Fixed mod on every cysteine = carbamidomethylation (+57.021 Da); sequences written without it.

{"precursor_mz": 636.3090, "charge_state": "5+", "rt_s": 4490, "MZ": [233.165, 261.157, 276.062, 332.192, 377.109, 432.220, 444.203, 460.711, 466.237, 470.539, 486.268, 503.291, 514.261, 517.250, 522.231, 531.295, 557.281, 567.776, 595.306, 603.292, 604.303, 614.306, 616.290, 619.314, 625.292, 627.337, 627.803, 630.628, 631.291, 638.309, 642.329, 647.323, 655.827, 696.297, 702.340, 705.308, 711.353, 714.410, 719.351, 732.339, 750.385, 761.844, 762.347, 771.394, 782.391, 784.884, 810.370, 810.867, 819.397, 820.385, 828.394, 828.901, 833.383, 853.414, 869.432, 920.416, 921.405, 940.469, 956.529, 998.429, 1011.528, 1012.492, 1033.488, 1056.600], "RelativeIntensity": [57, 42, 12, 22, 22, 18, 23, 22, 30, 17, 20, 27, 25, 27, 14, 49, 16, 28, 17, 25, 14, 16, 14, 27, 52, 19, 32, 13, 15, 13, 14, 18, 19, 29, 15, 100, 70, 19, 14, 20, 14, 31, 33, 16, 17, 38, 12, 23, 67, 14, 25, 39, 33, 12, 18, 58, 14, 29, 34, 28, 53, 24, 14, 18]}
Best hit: LSLQDKPEHGSTQFSLCDTLSTEHGFSR (0.90)
Mods: only the fixed ones; Intensity explained: 52%; Backbone bonds with an ion: 14 of 27; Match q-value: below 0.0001; Precursor neutral mass: 3176.509 Da
Explained peaks: 276.062 is int(CD), 377.109 is int(CDT), 444.203 is int(SLQD), 460.711 is y8++, 466.237 is y4, 470.539 is y12+++, 517.250 is y9++, 557.281 is b5, 567.776 is y10++, 603.292 is y5, 616.290 is y11-H2O++, 625.292 is y11++, 638.309 is b12-H2O++, 647.323 is b12++, 696.297 is y12-H2O++, 702.340 is b13-H2O++, 705.308 is y12++, 711.353 is b13++, 732.339 is y6, 761.844 is y13++, 762.347 is y13++ isotope, 784.884 is b14++, 819.397 is b15-H2O++, 828.394 is b15++, 828.901 is b15++ isotope, 833.383 is y7, 920.416 is y8, 1033.488 is y9

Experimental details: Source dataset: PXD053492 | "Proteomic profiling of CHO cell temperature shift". Sample source (organism): Cricetulus griseus. Sample conditions: strain: CHO-K1 (monoclonal antibody producing); material: cells; medium: SFM-II; treatment: 37 °C (no shift). Proteins were digested with trypsin. Instrument used: Orbitrap Eclipse. Fragmentation used: HCD.